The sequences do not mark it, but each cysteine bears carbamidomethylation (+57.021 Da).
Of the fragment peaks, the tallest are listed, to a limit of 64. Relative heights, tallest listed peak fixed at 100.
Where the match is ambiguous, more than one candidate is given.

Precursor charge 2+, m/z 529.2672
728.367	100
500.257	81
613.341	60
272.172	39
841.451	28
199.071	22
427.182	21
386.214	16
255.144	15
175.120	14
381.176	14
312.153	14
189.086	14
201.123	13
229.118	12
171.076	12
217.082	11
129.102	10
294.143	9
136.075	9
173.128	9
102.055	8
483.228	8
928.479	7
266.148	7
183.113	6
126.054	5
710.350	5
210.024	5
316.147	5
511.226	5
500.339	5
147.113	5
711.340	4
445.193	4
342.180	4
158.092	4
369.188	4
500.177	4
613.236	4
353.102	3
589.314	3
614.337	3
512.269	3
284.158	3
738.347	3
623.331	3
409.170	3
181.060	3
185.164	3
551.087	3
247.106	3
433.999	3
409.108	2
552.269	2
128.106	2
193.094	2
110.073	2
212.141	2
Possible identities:
1. ESLDINNPR (0.99)
Mods: none; Chemical formula: C43H72N14O17; Residues the ladder does not order: none
Annotated peaks: [(728.367, "y6"), (500.257, "y4"), (613.341, "y5"), (272.172, "y2"), (841.451, "y7"), (199.071, "b2-H2O"), (427.182, "b4-H2O"), (386.214, "y3"), (255.144, "y2-NH3"), (175.120, "y1"), (312.153, "b3-H2O"), (189.086, "a2"), (201.123, "int. SL"), (229.118, "int. LD"), (217.082, "b2"), (173.128, "int. SL-CO"), (102.055, "a1"), (483.228, "y4-NH3"), (928.479, "y8"), (183.113, "int. SL-H2O"), (711.340, "y6-NH3"), (445.193, "b4"), (342.180, "int. INN"), (158.092, "y1-NH3"), (369.188, "y3-NH3")]

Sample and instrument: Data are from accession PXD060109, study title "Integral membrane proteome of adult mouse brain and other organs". The sample analysed here came from Mus musculus. Conditions of this sample: genotype: wild type; material: intestine; extract: integral membrane fraction (carbonate-extracted); time: adult. The digestion used trypsin.